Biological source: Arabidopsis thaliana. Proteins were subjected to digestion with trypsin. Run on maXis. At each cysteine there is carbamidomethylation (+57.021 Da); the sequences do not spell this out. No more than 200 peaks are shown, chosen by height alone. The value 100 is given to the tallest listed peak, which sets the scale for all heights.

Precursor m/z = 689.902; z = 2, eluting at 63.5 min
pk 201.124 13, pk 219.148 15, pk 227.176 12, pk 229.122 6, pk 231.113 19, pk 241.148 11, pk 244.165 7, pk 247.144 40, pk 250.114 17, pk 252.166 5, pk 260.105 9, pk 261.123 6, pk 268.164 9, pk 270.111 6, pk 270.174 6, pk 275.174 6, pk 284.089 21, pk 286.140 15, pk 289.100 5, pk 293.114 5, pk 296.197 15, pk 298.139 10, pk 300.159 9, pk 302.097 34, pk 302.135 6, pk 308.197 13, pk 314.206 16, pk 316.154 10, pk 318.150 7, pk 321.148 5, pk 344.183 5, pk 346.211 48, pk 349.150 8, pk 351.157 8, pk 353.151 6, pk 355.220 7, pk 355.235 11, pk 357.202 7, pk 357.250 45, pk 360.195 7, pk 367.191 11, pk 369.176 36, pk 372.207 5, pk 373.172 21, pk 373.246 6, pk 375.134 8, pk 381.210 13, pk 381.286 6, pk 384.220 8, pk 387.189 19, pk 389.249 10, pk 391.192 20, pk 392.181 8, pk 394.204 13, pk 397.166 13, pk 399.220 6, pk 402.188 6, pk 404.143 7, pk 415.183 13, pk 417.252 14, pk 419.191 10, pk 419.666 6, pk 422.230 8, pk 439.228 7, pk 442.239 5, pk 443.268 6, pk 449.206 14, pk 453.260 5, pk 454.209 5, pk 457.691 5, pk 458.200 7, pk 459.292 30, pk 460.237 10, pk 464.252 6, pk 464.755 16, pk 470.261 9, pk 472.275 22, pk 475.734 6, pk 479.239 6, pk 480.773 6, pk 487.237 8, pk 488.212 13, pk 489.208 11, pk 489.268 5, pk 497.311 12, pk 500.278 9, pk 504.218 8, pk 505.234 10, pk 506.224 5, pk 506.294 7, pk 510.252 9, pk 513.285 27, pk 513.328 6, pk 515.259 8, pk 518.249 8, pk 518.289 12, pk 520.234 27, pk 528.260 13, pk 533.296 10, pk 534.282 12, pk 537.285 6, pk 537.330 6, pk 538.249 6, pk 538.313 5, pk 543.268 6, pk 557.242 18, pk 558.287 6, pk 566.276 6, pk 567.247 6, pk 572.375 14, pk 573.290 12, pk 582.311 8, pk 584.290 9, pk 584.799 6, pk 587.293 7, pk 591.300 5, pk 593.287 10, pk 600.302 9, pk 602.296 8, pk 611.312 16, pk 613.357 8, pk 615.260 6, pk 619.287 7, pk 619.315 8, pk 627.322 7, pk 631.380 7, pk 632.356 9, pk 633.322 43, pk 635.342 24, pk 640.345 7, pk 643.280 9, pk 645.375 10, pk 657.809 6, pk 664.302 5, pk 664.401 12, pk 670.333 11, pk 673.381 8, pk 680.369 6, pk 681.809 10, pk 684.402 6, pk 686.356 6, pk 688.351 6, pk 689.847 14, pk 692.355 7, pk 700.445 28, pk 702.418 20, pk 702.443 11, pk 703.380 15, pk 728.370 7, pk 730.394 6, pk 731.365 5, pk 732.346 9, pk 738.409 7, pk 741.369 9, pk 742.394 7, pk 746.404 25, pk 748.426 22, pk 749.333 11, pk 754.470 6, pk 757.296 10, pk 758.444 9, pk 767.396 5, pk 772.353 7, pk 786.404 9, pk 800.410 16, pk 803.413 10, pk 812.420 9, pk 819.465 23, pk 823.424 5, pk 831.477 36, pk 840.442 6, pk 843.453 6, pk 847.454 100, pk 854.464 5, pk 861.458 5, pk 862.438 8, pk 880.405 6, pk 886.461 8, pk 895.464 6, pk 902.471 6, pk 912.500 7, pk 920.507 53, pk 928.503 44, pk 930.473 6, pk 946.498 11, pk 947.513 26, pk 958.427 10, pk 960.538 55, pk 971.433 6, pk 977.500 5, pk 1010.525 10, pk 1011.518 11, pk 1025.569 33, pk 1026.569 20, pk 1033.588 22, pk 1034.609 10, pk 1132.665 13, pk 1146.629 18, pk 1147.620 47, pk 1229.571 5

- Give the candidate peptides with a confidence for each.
  VFVITALYDPLK (99%)

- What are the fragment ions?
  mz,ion
920.51,y8+
346.21,b3+
357.25,y3+
247.14,b2+
459.29,b4+
635.34,y5+
819.47,y7+
1033.59,y9+
472.28,y4+
748.43,y6+
219.15,a2+
1132.67,y10+
631.38,b6+

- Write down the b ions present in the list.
  b2, b3, b4 and b6.

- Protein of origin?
  Elongation factor-like 1 (At3g22980, A0A654F9U8), residues 457 to 468 (shared; other genes: 4).

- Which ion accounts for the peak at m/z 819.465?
  m/z 819.465 represents y7+, namely the last 7 residues (ALYDPLK), charge 1+.